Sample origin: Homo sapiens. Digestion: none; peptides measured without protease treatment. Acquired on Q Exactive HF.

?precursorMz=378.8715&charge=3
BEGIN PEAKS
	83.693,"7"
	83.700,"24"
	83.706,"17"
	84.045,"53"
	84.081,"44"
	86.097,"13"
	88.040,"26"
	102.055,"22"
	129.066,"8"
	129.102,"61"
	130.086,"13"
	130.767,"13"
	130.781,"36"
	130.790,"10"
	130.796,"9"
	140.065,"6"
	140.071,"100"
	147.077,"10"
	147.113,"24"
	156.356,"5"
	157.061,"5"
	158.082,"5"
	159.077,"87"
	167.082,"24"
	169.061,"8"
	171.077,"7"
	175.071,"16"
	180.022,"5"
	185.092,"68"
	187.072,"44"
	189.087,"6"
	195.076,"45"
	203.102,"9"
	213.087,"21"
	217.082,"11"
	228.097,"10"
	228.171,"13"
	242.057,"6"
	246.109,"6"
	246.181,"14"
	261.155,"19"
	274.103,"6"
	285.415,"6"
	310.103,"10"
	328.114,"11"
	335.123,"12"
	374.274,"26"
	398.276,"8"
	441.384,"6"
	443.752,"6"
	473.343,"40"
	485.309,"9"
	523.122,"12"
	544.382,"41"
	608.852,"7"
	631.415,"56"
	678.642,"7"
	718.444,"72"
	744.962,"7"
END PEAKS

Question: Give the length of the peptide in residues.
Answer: Its length is 11 residues.

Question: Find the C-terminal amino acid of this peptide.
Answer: Lysine, written K.

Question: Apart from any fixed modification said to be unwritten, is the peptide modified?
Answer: None.

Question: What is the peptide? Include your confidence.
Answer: ETDASSAVKVK, probability 99%

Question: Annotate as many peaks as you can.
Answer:
718.444 → y7
129.102 → y1-H2O
631.415 → y6
84.045 → immonium E-H2O
84.081 → immonium K-NH3
544.382 → y5
473.343 → y4
374.274 → y3
88.040 → immonium D
147.113 → y1
102.055 → a1
213.087 → b2-H2O
246.181 → y2
130.086 → y1-NH3
228.171 → y2-H2O
328.114 → b3-H2O
228.097 → ASS-H2O internal
203.102 → a2
398.276 → AVKV internal
246.109 → ASS internal
443.752 → y9-H2O 2+
274.103 → DAS internal

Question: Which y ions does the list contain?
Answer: y1, y2, y3, y4, y5, y6 and y7.

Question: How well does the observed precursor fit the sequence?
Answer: -0.1 ppm, based on a calculated m/z of 378.8715.

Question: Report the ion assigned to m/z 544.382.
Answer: The identity of the m/z 544.382 peak is y5: the last 5 residues (AVKVK), charge 1+.

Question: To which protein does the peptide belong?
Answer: TAR DNA-binding protein 43 (TARDBP, Q13148), residues 87 to 97.